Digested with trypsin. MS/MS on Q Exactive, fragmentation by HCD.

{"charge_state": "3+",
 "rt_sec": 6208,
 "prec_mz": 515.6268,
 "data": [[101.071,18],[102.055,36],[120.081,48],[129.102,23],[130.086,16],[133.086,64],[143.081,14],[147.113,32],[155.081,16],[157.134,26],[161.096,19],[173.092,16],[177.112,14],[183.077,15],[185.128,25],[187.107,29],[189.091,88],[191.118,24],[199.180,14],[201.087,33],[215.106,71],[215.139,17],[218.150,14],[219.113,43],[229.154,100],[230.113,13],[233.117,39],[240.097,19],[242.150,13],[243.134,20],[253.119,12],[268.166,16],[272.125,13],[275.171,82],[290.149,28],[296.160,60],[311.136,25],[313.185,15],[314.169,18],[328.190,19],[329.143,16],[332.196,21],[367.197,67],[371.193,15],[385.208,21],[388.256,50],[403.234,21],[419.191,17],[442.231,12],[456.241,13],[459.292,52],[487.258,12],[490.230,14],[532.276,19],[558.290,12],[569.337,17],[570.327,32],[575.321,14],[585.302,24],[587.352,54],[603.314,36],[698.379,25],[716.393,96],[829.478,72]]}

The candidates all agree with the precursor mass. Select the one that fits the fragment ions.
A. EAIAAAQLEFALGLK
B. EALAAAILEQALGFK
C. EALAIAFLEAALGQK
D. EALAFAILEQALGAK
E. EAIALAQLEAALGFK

The answer is D, EALAFAILEQALGAK. The number of matched b and y ions is 5 for A, 7 for B, 10 for C, 13 for D and 6 for E.

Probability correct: 99%
Peak identities: immonium Q 101.07, a1+ 102.06, immonium F 120.08, y1-H2O+ 129.10, y1-NH3+ 130.09, y1+ 147.11, internal AL-CO 157.13, a2+ 173.09, b2-H2O+ 183.08, internal AL 185.13, internal AF-CO 191.12, b2+ 201.09, internal LE-CO 215.14, y2+ 218.15, internal AF 219.11, internal ALG 242.15, internal LE 243.13, y3+ 275.17, internal AFA 290.15, b3-H2O+ 296.16, internal EQA-H2O 311.14, internal QAL 313.19, b3+ 314.17, internal EQA 329.14, internal LAF 332.20, b4-H2O+ 367.20, internal LEQ 371.19, b4+ 385.21, y4+ 388.26, internal ALAF 403.23, internal LEQA 442.23, y5+ 459.29, b5+ 532.28, y6-NH3+ 570.33, a6+ 575.32, b6-H2O+ 585.30, y6+ 587.35, b6+ 603.31, b7+ 716.39, b8+ 829.48